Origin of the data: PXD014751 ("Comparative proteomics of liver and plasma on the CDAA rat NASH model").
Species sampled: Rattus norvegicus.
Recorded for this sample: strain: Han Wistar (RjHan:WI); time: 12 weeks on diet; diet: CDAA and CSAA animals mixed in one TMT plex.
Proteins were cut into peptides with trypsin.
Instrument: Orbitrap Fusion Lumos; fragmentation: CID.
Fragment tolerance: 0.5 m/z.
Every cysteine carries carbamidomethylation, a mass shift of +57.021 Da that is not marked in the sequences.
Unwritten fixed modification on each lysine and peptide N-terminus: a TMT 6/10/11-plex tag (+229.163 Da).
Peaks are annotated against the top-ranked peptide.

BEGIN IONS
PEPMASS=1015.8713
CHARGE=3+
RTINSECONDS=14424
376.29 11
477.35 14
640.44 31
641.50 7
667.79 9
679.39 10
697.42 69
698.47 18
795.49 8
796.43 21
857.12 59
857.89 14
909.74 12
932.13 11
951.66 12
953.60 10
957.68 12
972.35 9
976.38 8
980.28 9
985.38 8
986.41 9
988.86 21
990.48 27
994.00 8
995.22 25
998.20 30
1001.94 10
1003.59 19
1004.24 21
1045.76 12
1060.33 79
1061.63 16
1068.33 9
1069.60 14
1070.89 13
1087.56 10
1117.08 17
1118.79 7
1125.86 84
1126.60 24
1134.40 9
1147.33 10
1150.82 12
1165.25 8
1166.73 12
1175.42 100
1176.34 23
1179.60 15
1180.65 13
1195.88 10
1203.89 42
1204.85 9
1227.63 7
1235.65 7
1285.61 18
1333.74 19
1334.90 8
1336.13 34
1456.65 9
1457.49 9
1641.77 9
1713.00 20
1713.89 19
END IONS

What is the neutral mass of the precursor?
3044.592 Da. Working: subtract the proton mass 1.00728 from the m/z, then multiply by 3.

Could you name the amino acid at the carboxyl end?
Lysine, symbol K.

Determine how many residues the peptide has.
Residue count: 22.

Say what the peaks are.
y_1 +K	376.29
y_2 +T	477.35
y_3 +Y	640.44
y_4 +G	697.42
y_5 +V	796.43
y_10	1333.74
y_13^2+ +GQA	795.49
y_16^2+ +INY	990.48
b_7	1179.60
b_9 +NY	1456.65
b_11 +GQ	1641.77
b_12^2+ +A	857.12
b_17^2+	1125.86
b_18^2+ +V	1175.42
b_19^2+ +G	1203.89
b_20^2+ +Y	1285.61
b_21^2+ +T	1336.13
y_4-18	679.39
b_15-18^2+	1003.59
b_16-18^2+	1060.33
y_3 isotope	641.50
y_4 isotope	698.47
b_7 isotope	1180.65
y_10 isotope	1334.90
b_9 isotope	1457.49

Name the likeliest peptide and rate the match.
FM(+15.99)YEYSINYGQAPLTLLVGYTK
How sure: confident

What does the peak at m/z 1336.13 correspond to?
The peak at m/z 1336.13 is assigned to b_21^2+, which represents the first 21 residues (FMYEYSINYGQAPLTLLVGYT), charge 2+.

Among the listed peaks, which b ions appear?
b7, b9, b11, b12, b17, b18, b19, b20 and b21.

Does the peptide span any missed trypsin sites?
It has none.